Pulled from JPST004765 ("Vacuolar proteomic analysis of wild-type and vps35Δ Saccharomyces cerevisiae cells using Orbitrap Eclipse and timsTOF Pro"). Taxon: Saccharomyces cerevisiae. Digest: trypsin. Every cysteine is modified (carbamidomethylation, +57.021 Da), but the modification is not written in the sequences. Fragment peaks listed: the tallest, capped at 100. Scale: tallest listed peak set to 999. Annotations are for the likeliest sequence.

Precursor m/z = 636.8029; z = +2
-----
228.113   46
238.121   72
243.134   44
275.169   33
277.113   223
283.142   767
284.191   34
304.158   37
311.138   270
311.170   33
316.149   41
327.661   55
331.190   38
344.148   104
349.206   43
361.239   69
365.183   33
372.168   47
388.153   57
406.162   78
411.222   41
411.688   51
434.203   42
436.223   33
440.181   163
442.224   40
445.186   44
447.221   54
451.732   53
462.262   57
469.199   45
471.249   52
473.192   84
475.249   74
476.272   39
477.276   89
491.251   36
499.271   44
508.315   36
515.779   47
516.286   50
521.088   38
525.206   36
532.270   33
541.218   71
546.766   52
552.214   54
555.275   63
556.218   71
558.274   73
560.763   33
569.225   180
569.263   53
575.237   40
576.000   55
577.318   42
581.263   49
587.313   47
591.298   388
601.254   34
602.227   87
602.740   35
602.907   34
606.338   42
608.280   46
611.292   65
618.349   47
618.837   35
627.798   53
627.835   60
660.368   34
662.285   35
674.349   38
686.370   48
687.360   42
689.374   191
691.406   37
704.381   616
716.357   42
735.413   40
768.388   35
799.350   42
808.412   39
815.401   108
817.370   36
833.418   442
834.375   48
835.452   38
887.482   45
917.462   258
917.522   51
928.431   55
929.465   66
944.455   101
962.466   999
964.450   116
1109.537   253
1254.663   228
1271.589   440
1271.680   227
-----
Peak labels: y3 = 361.239, y4 = 476.272, y5 = 591.298, y6 = 704.381, y7 = 833.418, y8 = 962.466, y9 = 1109.537, y9²⁺ = 555.275, b2 = 311.138, b3 = 440.181, b4 = 569.225, y6-H2O = 686.370, y6-NH3 = 687.360, y7-H2O = 815.401, y8-H2O = 944.455, y9-NH3²⁺ = 546.766, a2 = 283.142, prec-H2O²⁺ = 627.798, int(EI) = 243.134, int(IDD) = 344.148, int(FEE-H2O) = 388.153, int(FEE) = 406.162
Top hit: YFEEIDDLTK (0.99)
PTMs: none
Elemental formula: C58H85N11O21
Theoretical neutral mass: 1271.5921 Da
Mass error: -0.7 ppm
Cleavages seen: 7 of 9
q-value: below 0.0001
Protein's organism: Saccharomyces cerevisiae
Precursor neutral mass: 1271.591 Da
Order not shown by the fragments: L8-K10